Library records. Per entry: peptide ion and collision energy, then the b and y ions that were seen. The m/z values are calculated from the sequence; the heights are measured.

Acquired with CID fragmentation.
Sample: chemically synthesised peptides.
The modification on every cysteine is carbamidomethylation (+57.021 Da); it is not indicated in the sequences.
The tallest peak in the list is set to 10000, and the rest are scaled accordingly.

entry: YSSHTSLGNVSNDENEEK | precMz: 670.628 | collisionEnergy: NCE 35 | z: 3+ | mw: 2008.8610
m/z (Th)	height	assignment
251.1026	59	b(2)
260.1241	9	y(4)(2+)
276.1554	261	y(2)
288.6243	4	b(5)(2+)
382.1589	7	y(6)(2+)
388.6823	41	b(7)(2+)
405.1980	167	y(3)
417.1931	17	b(8)(2+)
439.1803	346	y(7)(2+)
474.2145	1814	b(9)(2+)
475.1936	172	b(4)
482.6964	1213	y(8)(2+)
519.2409	612	y(4)
523.7487	6230	b(10)(2+)
532.2305	865	y(9)(2+)
567.2647	2200	b(11)(2+)
576.2413	174	b(5)
589.2520	326	y(10)(2+)
617.7628	706	y(11)(2+)
624.2862	791	b(12)(2+)
648.2835	934	y(5)
663.2733	149	b(6)
681.7997	298	b(13)(2+)
717.8208	137	y(13)(2+)
746.3210	473	b(14)(2+)
763.3104	1807	y(6)
768.3446	221	y(14)(2+)
776.3574	623	b(7)
803.3424	421	b(15)(2+)
833.3788	482	b(8)
836.8741	58	y(15)(2+)
877.3534	3970	y(7)
923.9061	728	y(17)(2+)
947.4218	3848	b(9)
964.3854	10000	y(8)
1046.4901	1351	b(10)
1063.4539	401	y(9)
1133.5222	262	b(11)
1177.4967	25	y(10)
1234.5182	36	y(11)
1247.5651	15	b(12)
1347.6023	10	y(12)

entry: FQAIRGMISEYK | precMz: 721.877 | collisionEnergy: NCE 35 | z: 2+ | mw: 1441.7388
m/z (Th)	height	assignment
276.1343	809	b(2)
310.1761	3311	y(2)
347.1714	481	b(3)
414.2020	180	y(7)(2+)
459.2549	368	b(8)(2+)
460.2554	547	b(4)
526.2507	2427	y(4)
548.7946	510	y(9)(2+)
567.2922	105	b(10)(2+)
584.3132	796	y(10)(2+)
616.3566	1187	b(5)
639.3348	835	y(5)
648.3425	644	y(11)(2+)
673.3780	535	b(6)
770.3753	415	y(6)
804.4185	1388	b(7)
827.3968	643	y(7)
917.5026	3997	b(8)
983.4979	301	y(8)
1004.5346	1479	b(9)
1096.5819	521	y(9)
1133.5771	10000	b(10)
1167.6190	583	y(10)
1295.6776	264	y(11)
1296.6405	3103	b(11)

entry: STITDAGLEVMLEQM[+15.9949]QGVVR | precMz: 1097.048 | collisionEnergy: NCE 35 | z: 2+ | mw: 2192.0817
m/z (Th)	height	assignment
373.2558	536	y(3)
403.2187	97	b(4)
430.2773	1544	y(4)
518.2457	185	b(5)
558.3358	1305	y(5)
589.2828	211	b(6)
646.3043	362	b(7)
653.3363	104	y(11)(2+)
705.3712	2666	y(6)
717.8576	84	y(12)(2+)
759.3883	754	b(8)
774.3997	60	y(13)(2+)
802.9104	118	y(14)(2+)
833.4298	6094	y(7)
838.4290	469	y(15)(2+)
888.4309	1472	b(9)
895.9424	124	y(16)(2+)
946.4662	792	y(17)(2+)
962.4724	10000	y(8)
987.4993	2695	b(10)
1003.0083	332	y(18)(2+)
1053.5321	381	y(19)(2+)
1075.5564	6479	y(9)
1118.5398	1053	b(11)
1206.5969	8535	y(10)
1231.6239	1641	b(12)
1305.6654	4824	y(11)
1360.6665	1946	b(13)
1434.7080	4773	y(12)
1488.7251	1116	b(14)
1547.7920	784	y(13)
1604.8135	2328	y(14)
1635.7604	1014	b(15)
1675.8506	679	y(15)
1763.8190	1699	b(16)
1790.8776	278	y(16)
1820.8405	576	b(17)
1891.9252	140	y(17)
1919.9089	1570	b(18)

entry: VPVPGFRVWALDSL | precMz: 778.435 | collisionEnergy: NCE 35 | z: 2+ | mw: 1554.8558
m/z (Th)	height	assignment
219.1339	43	y(2)
296.1969	1300	b(3)
334.1609	215	y(3)
393.2496	103	b(4)
426.7581	8	b(8)(2+)
447.2449	169	y(4)
450.2711	83	b(5)
518.2820	540	y(5)
519.7978	88	b(9)(2+)
555.3163	196	b(10)(2+)
582.3140	22	y(10)(2+)
597.3395	67	b(6)
611.8584	1095	b(11)(2+)
630.8404	6309	y(11)(2+)
669.3719	5566	b(12)(2+)
680.3746	1497	y(12)(2+)
704.3614	1166	y(6)
712.8879	2471	b(13)(2+)
728.9010	1791	y(13)(2+)
753.4406	421	b(7)
803.4298	74	y(7)
852.5090	717	b(8)
959.5309	369	y(8)
1038.5884	1676	b(9)
1106.5994	180	y(9)
1109.6255	1406	b(10)
1163.6207	487	y(10)
1222.7095	1549	b(11)
1260.6736	10000	y(11)
1337.7365	414	b(12)
1359.7419	762	y(12)
1424.7686	19	b(13)
1456.7947	83	y(13)

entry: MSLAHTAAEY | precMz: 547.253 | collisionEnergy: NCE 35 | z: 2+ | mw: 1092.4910
m/z (Th)	height	assignment
182.0812	3110	y(1)
219.0798	495	b(2)
311.1237	1792	y(2)
321.1574	30	b(6)(2+)
332.1638	187	b(3)
356.6760	62	b(7)(2+)
382.1609	1310	y(3)
392.1945	247	b(8)(2+)
403.2010	189	b(4)
438.2165	599	y(8)(2+)
453.1980	360	y(4)
456.7158	5024	b(9)(2+)
481.7325	123	y(9)(2+)
540.2599	397	b(5)
554.2457	46	y(5)
641.3076	473	b(6)
691.3046	511	y(6)
712.3447	1799	b(7)
762.3417	865	y(7)
783.3818	5283	b(8)
875.4258	1311	y(8)
912.4244	10000	b(9)
962.4578	999	y(9)

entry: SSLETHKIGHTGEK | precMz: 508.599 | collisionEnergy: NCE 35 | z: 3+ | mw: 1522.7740
m/z (Th)	height	assignment
147.1128	267	y(1)
167.0921	79	y(3)(2+)
175.0713	961	b(2)
276.1554	140	y(2)
286.1454	233	y(5)(2+)
288.1554	164	b(3)
314.6561	263	y(6)(2+)
328.1559	153	b(6)(2+)
333.1768	190	y(3)
371.1981	542	y(7)(2+)
392.2034	279	b(7)(2+)
417.1980	337	b(4)
434.2245	803	y(4)
435.2456	1288	y(8)(2+)
448.7455	1400	b(8)(2+)
477.2562	1298	b(9)(2+)
518.2457	289	b(5)
554.2989	2571	y(10)(2+)
571.2834	420	y(5)
618.8202	3601	y(11)(2+)
628.3049	1293	y(6)
655.3046	745	b(6)
675.3622	10000	y(12)(2+)
689.3415	3538	b(13)(2+)
718.8782	1787	y(13)(2+)
741.3890	612	y(7)
783.3995	435	b(7)
869.4839	316	y(8)
896.4836	69	b(8)
953.5051	80	b(9)

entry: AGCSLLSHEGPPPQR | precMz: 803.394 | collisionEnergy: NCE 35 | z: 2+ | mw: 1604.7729
m/z (Th)	height	assignment
289.0965	85	b(3)
303.1775	66	y(2)
376.1285	73	b(4)
400.2303	569	y(3)
459.2330	263	y(8)(2+)
478.2187	87	b(9)(2+)
489.2126	335	b(5)
497.2831	591	y(4)
502.7491	266	y(9)(2+)
555.2559	226	b(11)(2+)
559.2911	197	y(10)(2+)
594.3358	2517	y(5)
602.2966	296	b(6)
615.8331	404	y(11)(2+)
651.3573	4031	y(6)
652.3086	878	b(13)(2+)
659.3491	497	y(12)(2+)
689.3287	394	b(7)
716.3379	199	b(14)(2+)
739.3644	10000	y(13)(2+)
780.3999	3125	y(7)
826.3876	944	b(8)
917.4588	2413	y(8)
955.4302	2859	b(9)
1004.4908	4910	y(9)
1012.4517	2073	b(10)
1109.5044	516	b(11)
1117.5748	1959	y(10)
1206.5571	461	b(12)
1230.6589	261	y(11)
1303.6100	56	b(13)
1317.6909	273	y(12)
1431.6686	612	b(14)
1477.7217	40	y(13)

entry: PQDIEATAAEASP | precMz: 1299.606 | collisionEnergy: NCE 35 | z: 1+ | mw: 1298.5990
m/z (Th)	height	assignment
454.2296	275	b(4)
474.2195	12	y(5)
583.2722	896	b(5)
646.3043	49	y(7)
654.3093	906	b(6)
717.3414	26	y(8)
755.3570	492	b(7)
826.3941	1057	b(8)
846.3840	45	y(9)
897.4312	1052	b(9)
959.4680	401	y(10)
1026.4739	2457	b(10)
1074.4950	8	y(11)
1097.5110	4250	b(11)
1184.5430	10000	b(12)
1202.5536	77	y(12)

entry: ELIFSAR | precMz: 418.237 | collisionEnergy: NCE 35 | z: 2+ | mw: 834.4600
m/z (Th)	height	assignment
175.1190	385	y(1)
240.6319	56	y(4)(2+)
243.1339	1213	b(2)
246.1561	2169	y(2)
297.1739	3098	y(5)(2+)
333.1881	8281	y(3)
353.7159	96	y(6)(2+)
356.2180	820	b(3)
480.2565	10000	y(4)
503.2864	149	b(4)
590.3184	84	b(5)
593.3406	2159	y(5)
661.3555	48	b(6)
706.4246	63	y(6)

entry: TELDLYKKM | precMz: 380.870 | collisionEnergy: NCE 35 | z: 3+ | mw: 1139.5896
m/z (Th)	height	assignment
139.5803	17	y(2)(2+)
150.0583	129	y(1)
231.0975	1774	b(2)
278.1533	95	y(2)
285.1594	57	y(4)(2+)
341.7014	2158	y(5)(2+)
344.1816	113	b(3)
399.2149	271	y(6)(2+)
406.2483	98	y(3)
432.2291	43	b(7)(2+)
455.7570	10000	y(7)(2+)
459.2086	331	b(4)
496.2766	334	b(8)(2+)
520.2783	2788	y(8)(2+)
569.3116	136	y(4)
572.2926	34	b(5)
682.3956	126	y(5)
735.3560	11	b(6)
797.4226	64	y(6)
863.4509	9	b(7)

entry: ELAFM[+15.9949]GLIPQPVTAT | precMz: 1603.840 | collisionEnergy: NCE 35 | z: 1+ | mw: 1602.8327
m/z (Th)	height	assignment
488.2715	660	y(5)
608.2748	17	b(5)
616.3301	97	y(6)
665.2963	59	b(6)
713.3828	10000	y(7)
778.3804	754	b(7)
826.4669	1230	y(8)
891.4645	3171	b(8)
939.5510	57	y(9)
988.5172	15	b(9)
996.5724	295	y(10)
1116.5758	2725	b(10)
1143.6078	424	y(11)
1213.6285	94	b(11)
1290.6763	564	y(12)
1312.6970	2361	b(12)
1361.7134	419	y(13)
1413.7446	851	b(13)
1484.7817	3513	b(14)

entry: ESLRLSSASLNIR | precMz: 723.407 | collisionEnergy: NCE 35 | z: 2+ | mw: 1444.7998
m/z (Th)	height	assignment
217.0819	85	b(2)
288.2030	361	y(2)
330.1660	56	b(3)
337.2032	31	y(6)(2+)
380.7192	31	y(7)(2+)
387.2112	86	b(7)(2+)
402.2459	342	y(3)
424.2352	41	y(8)(2+)
466.2458	245	b(9)(2+)
486.2671	1250	b(4)
515.3300	604	y(4)
558.8278	585	y(10)(2+)
579.8093	225	b(11)(2+)
599.3511	453	b(5)
602.3621	1329	y(5)
615.3699	927	y(11)(2+)
636.3513	216	b(12)(2+)
658.8859	10000	y(12)(2+)
673.3992	1329	y(6)
686.3832	811	b(6)
760.4312	1654	y(7)
773.4152	320	b(7)
844.4523	843	b(8)
847.4632	3926	y(8)
931.4843	921	b(9)
960.5472	3862	y(9)
1044.5684	659	b(10)
1158.6113	1862	b(11)
1229.7324	21	y(11)
1271.6954	1243	b(12)
1316.7645	93	y(12)